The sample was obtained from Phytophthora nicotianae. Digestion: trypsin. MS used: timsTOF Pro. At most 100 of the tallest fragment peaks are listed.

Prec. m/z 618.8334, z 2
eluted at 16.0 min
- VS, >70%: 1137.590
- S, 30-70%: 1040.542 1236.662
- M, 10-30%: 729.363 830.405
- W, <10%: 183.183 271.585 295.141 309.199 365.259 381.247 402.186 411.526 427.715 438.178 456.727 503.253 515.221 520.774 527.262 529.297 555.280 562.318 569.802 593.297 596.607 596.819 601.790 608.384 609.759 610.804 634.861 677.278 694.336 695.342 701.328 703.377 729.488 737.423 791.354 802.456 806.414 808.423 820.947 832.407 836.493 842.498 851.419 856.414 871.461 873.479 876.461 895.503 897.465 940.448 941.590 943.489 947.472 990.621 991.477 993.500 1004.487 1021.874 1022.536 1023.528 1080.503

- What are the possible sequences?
  VPPLTPEQAER
Conf.: 0.99
Next best: -

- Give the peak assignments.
  - 729.363: y6
- 830.405: y7
- 943.489: y8
- 1040.542: y9
- 520.774: y9^2+
- 1137.590: y10
- 1022.536: y9-H2O
- 1236.662: precursor